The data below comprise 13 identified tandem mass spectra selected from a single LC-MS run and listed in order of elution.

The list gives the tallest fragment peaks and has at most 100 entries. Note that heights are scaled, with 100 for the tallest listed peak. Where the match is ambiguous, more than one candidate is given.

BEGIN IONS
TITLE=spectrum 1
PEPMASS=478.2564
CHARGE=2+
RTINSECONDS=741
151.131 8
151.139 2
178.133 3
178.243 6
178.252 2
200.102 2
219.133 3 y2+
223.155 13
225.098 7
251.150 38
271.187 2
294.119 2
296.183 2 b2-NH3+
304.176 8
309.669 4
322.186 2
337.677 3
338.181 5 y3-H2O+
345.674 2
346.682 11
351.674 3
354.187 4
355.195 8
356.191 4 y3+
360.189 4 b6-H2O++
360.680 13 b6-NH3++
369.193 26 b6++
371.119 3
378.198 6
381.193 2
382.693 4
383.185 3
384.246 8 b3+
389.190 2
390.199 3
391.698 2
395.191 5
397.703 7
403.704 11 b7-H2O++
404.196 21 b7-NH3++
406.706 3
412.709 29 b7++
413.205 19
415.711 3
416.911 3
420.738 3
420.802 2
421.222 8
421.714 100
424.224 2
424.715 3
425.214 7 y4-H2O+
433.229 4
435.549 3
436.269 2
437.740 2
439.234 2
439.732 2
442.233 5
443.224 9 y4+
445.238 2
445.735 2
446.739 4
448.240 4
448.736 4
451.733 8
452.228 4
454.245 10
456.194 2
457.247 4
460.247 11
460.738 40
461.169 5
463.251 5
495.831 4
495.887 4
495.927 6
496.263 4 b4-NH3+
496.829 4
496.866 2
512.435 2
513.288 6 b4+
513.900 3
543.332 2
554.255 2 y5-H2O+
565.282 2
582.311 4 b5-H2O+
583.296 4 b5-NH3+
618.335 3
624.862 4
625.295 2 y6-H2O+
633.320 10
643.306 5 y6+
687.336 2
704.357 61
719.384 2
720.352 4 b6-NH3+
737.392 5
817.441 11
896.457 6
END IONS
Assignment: RRAESHSL
Certainty: 0.99
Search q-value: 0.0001
Taxon: Homo sapiens
Precursor neutral mass: 954.498 Da

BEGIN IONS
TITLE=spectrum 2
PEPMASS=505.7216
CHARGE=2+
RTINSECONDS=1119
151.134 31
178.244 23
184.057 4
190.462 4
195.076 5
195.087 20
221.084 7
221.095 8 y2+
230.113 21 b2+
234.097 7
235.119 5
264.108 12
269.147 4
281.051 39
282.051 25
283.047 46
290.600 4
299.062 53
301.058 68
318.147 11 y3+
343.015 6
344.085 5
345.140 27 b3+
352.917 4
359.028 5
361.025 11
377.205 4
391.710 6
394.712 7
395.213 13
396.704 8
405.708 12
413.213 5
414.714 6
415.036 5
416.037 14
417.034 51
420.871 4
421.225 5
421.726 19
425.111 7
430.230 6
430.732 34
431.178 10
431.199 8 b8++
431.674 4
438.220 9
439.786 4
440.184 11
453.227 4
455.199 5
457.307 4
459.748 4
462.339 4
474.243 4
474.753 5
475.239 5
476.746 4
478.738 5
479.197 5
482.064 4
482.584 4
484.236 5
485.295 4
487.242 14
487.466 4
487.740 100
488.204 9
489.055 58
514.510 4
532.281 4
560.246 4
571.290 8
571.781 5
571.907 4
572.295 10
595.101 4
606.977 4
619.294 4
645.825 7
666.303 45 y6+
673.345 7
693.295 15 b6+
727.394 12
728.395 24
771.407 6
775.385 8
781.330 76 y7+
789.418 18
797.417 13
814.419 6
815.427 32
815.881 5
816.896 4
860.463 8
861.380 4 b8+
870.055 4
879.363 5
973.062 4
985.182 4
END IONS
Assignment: TQDPNHPAM
Certainty: 0.99
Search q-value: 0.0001
Taxon: Homo sapiens
Precursor neutral mass: 1009.429 Da
Further peaks fit a co-eluting peptide: GHSRPPGVAM (2+), giving b2+ 195.09, b4+ 438.22, y6+ 571.29, y7+ 727.39, y8+ 814.42

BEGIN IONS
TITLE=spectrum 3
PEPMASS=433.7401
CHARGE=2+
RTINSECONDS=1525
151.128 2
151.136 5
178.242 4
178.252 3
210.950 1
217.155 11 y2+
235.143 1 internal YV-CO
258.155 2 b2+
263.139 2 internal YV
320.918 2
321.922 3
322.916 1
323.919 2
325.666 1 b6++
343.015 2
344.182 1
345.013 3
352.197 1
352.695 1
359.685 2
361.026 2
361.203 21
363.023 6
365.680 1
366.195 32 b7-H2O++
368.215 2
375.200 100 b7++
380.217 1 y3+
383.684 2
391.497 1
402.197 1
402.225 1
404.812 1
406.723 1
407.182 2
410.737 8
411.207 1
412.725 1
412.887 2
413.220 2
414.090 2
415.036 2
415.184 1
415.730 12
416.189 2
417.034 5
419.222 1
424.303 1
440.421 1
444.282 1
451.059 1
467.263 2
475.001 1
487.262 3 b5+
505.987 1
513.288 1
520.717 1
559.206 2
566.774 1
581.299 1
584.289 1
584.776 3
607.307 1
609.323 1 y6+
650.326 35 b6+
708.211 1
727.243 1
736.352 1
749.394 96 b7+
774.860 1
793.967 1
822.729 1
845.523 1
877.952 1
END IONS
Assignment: TRGTAYVV
Certainty: 0.98
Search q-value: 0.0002
Taxon: Homo sapiens
Precursor neutral mass: 865.466 Da

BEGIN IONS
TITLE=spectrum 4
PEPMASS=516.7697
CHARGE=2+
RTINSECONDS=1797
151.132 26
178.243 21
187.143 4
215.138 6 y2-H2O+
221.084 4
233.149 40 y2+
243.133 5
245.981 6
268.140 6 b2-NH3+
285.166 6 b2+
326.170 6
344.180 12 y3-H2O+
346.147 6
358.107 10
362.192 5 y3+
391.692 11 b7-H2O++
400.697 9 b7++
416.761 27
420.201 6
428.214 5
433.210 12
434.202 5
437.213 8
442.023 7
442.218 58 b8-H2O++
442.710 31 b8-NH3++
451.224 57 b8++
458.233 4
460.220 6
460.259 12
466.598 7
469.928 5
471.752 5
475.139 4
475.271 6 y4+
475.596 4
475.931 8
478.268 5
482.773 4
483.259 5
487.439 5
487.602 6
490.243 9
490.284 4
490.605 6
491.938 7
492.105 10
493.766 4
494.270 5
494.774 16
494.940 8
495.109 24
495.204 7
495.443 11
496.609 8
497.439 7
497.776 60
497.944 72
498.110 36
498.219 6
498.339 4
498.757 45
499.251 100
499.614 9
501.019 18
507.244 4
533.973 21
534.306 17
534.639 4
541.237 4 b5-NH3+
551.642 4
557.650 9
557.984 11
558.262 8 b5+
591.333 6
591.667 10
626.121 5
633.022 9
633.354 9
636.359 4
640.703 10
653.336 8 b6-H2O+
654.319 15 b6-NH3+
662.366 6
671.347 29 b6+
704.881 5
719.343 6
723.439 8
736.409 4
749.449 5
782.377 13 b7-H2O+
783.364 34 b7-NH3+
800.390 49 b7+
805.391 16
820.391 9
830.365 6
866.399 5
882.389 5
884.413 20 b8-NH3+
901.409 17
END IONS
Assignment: QREGSIETL
Certainty: 0.99
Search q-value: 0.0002
Taxon: Homo sapiens
Precursor neutral mass: 1031.525 Da

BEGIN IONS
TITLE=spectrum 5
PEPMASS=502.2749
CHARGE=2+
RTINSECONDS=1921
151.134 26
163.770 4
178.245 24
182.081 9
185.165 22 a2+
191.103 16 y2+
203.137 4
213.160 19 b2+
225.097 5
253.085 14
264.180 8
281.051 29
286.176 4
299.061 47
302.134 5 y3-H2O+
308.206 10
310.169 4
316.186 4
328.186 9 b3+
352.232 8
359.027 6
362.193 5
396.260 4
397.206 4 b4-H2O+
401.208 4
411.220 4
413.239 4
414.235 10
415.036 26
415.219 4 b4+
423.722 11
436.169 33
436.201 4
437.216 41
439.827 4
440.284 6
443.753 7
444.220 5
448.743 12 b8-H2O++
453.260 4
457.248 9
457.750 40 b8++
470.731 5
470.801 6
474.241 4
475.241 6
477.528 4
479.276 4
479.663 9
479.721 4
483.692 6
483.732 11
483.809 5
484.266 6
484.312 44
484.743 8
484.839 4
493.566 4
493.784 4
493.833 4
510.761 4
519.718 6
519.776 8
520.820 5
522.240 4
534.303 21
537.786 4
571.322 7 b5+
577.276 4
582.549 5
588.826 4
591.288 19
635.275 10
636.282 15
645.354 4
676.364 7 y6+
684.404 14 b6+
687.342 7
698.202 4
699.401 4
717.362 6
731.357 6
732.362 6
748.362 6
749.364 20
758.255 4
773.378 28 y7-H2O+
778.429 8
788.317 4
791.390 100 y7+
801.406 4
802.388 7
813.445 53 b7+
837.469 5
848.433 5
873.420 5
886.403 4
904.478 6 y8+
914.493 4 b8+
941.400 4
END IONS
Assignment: VLDSRIETA
Certainty: 0.99
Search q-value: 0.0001
Taxon: Homo sapiens
Precursor neutral mass: 1002.535 Da

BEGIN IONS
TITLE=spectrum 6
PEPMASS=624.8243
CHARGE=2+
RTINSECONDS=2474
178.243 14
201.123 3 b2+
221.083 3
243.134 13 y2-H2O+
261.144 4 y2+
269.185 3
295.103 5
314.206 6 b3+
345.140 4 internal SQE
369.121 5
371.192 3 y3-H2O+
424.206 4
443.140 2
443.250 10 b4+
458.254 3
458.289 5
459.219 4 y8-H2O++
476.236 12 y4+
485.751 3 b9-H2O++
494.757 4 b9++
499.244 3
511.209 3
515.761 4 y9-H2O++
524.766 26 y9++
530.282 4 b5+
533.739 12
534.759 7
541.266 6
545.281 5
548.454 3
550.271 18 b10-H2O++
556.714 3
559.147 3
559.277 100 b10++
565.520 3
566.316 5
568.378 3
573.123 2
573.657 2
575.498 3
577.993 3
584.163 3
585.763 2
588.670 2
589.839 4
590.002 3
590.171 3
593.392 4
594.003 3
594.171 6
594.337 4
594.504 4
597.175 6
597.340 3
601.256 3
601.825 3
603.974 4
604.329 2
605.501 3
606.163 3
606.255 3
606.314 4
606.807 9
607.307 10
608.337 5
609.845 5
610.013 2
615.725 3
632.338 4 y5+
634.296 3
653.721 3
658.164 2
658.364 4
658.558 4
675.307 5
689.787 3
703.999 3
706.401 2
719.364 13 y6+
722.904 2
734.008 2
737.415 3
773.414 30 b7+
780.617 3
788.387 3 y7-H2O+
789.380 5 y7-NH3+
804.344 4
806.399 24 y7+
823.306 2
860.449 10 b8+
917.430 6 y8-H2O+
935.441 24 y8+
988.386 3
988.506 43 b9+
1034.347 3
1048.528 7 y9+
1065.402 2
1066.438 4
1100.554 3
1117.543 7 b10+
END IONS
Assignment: SLLESSRSQEL
Certainty: 0.99
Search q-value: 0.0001
Taxon: Homo sapiens
Precursor neutral mass: 1247.634 Da

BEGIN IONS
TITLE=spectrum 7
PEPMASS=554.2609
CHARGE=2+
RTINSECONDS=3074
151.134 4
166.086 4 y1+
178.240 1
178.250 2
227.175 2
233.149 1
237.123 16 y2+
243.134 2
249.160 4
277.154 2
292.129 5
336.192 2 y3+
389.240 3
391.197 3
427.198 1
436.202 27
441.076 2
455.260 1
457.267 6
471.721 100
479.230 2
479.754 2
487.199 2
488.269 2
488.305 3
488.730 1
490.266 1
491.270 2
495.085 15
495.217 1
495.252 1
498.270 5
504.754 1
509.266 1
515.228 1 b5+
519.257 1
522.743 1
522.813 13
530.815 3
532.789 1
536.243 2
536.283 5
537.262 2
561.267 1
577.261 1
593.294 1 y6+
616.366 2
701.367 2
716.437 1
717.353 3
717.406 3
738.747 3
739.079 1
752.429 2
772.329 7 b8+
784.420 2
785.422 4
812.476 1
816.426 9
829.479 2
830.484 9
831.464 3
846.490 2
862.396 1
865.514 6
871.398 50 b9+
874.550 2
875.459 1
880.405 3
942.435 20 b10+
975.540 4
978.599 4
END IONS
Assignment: M[Oxidation]PAAQEGAVAF
Certainty: 0.90
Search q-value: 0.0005
Taxon: Homo sapiens
Precursor neutral mass: 1106.507 Da
Further peaks fit a co-eluting peptide: YLNVQVKEL (2+), giving b2+ 277.15, y3+ 389.24, b3+ 391.20, y4+ 488.31, b4+ 490.27, y5+ 616.37, y7+ 829.48

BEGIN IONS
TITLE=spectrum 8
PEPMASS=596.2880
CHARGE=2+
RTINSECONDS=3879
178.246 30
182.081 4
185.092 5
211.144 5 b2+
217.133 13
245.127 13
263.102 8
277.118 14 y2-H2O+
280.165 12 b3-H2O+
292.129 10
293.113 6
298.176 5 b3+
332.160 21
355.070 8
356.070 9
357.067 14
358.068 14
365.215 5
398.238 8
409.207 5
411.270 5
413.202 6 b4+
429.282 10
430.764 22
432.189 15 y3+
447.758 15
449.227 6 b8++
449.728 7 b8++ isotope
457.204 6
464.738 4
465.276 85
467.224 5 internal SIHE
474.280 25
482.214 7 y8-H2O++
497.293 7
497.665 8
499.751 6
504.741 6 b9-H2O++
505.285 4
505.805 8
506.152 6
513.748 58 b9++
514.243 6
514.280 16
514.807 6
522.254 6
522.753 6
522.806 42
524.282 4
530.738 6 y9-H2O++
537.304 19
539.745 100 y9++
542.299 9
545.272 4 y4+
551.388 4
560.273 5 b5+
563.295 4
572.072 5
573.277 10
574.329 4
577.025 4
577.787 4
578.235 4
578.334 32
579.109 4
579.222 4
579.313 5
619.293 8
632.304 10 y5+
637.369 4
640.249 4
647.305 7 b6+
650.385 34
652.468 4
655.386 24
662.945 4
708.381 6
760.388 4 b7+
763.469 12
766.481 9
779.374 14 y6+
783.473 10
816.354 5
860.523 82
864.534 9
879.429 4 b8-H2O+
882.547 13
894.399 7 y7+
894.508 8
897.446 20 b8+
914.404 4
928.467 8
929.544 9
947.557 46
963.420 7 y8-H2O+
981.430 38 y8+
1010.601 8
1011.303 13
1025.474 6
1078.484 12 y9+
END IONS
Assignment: LPSDFSIHEF
Certainty: 0.99
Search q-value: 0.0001
Taxon: Homo sapiens
Precursor neutral mass: 1190.561 Da

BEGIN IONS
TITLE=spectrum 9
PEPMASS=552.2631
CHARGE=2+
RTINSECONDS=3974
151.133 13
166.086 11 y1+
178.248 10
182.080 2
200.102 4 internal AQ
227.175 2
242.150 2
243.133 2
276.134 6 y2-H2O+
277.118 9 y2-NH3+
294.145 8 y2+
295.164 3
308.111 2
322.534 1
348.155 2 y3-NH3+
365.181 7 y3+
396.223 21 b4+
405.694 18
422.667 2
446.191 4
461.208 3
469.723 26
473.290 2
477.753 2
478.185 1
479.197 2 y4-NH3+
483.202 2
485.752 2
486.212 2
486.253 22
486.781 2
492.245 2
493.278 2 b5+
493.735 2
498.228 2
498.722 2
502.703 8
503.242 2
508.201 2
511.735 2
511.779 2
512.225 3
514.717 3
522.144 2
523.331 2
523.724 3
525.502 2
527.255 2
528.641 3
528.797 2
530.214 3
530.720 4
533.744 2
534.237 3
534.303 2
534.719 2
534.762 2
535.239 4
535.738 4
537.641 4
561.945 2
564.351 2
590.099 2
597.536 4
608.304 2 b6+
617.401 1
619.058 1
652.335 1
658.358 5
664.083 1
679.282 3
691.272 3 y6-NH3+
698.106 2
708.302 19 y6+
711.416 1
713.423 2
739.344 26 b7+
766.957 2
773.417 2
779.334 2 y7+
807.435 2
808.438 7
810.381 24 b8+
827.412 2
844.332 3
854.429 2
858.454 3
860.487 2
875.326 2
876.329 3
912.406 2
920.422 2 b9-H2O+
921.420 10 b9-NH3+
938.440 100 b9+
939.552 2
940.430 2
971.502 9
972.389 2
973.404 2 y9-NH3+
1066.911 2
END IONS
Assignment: LPNAPDMAQF
Certainty: 0.99
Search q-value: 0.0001
Taxon: Homo sapiens
Precursor neutral mass: 1102.512 Da

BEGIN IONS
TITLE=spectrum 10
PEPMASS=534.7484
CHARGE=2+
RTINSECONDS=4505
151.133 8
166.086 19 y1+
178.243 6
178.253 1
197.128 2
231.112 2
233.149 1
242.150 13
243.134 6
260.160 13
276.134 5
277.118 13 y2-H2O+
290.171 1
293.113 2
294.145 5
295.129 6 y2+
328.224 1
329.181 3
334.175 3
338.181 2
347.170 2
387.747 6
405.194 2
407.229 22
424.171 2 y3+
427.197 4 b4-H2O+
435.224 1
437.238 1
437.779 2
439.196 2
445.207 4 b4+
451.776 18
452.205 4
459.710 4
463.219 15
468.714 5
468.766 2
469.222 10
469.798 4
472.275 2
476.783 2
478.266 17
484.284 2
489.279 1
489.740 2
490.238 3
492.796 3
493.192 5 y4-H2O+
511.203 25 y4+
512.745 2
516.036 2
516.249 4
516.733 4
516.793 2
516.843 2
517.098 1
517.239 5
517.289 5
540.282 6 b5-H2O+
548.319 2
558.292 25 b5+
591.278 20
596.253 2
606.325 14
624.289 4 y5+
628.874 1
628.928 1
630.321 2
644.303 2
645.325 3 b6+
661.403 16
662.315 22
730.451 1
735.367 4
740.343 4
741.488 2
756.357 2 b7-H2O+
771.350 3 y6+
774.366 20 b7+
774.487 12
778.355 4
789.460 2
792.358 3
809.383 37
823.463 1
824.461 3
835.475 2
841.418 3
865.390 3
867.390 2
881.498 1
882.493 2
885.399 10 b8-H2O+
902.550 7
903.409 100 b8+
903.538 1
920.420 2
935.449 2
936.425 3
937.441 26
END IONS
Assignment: EPAFLSEEF
Certainty: 0.99
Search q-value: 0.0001
Taxon: Homo sapiens
Precursor neutral mass: 1067.482 Da
Further peaks fit a co-eluting peptide: GLYEQAFQL (2+), giving y2+ 260.16, b3+ 334.18, y3+ 407.23, b4+ 463.22, y4+ 478.27, b5+ 591.28, y5+ 606.33, b6+ 662.32, y6+ 735.37, b7+ 809.38, b8+ 937.44

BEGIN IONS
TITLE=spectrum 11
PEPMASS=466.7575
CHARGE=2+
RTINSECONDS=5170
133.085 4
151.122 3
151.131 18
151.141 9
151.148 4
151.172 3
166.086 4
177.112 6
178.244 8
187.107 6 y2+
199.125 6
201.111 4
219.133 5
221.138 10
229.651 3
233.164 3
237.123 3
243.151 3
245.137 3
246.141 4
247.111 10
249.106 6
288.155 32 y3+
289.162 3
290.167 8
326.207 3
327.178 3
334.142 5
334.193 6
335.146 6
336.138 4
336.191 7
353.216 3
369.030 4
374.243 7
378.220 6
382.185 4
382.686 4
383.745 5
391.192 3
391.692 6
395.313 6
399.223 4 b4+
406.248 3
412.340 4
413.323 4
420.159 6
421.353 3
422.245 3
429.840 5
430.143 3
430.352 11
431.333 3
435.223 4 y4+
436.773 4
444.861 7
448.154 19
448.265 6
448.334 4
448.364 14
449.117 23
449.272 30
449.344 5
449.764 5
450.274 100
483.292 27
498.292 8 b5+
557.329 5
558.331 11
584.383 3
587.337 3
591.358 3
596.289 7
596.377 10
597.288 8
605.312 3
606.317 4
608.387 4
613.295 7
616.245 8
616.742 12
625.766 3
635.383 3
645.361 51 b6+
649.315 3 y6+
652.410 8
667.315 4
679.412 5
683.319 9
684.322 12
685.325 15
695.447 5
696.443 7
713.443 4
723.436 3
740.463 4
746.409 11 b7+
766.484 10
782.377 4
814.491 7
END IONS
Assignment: GLLDVFTPA
Certainty: 0.90
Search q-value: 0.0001
Precursor neutral mass: 931.500 Da

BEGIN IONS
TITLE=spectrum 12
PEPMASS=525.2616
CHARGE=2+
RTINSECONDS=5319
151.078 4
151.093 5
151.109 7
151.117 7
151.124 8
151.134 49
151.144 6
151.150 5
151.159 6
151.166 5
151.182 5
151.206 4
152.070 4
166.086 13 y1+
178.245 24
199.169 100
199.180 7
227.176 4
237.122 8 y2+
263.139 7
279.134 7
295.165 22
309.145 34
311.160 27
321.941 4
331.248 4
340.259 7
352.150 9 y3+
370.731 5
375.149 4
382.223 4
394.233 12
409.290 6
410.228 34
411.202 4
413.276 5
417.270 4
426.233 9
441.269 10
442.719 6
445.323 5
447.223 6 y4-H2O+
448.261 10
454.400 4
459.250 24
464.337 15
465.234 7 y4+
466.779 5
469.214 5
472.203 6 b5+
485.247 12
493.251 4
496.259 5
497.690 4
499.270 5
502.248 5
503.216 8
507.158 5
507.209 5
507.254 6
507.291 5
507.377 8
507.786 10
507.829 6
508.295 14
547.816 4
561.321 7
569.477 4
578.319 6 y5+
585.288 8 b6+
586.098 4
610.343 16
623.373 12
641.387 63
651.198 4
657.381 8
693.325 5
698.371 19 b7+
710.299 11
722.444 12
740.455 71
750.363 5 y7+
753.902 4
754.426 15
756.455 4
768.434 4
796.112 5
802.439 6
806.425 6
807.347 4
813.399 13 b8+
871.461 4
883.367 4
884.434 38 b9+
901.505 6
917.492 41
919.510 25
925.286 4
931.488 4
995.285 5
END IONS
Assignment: EAVGDLLDAF
Certainty: 0.90
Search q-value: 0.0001
Taxon: Homo sapiens
Precursor neutral mass: 1048.509 Da

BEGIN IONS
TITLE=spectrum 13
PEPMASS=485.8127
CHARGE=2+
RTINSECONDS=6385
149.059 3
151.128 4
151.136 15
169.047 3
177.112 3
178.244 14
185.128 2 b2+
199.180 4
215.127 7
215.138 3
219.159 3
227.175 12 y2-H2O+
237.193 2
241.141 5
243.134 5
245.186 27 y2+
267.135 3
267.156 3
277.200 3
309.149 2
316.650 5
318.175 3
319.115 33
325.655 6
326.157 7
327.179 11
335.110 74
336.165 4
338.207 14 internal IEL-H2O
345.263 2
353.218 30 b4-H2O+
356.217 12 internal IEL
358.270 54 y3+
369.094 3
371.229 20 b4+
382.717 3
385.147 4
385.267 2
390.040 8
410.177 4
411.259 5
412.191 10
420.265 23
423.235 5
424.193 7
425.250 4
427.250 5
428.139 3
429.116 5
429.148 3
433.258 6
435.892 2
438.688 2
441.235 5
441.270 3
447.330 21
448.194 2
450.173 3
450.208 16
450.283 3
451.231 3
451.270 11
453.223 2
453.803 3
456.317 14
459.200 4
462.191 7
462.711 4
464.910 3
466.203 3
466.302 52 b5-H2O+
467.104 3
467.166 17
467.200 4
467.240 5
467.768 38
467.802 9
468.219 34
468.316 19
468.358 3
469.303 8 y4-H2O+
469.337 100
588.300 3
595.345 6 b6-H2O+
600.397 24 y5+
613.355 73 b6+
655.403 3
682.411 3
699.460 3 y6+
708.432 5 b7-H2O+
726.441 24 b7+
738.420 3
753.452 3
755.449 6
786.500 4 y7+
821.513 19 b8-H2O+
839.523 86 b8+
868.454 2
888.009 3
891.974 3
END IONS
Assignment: ALSVIELLL
Certainty: 0.85
Alternative assignments: EIKLEILL (prob. 0.10)
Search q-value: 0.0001
Taxon: Homo sapiens
Precursor neutral mass: 969.611 Da

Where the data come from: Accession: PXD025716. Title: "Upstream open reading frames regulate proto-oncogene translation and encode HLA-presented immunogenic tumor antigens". The sample under study is from Homo sapiens. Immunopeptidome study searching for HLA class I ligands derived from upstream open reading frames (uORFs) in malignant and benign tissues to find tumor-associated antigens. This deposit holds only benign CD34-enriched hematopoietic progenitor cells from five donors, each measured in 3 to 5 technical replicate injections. Recorded for this sample: material: CD34-enriched hematopoietic progenitor cells from mobilized blood; clinical group: benign (no hematological malignancy); extract: HLA class I peptides (W6/32 immunoaffinity); method: nano-LC-MS/MS, Orbitrap Fusion Lumos, CID, positive. Digestion enzyme: none used. Fragmentation: CID.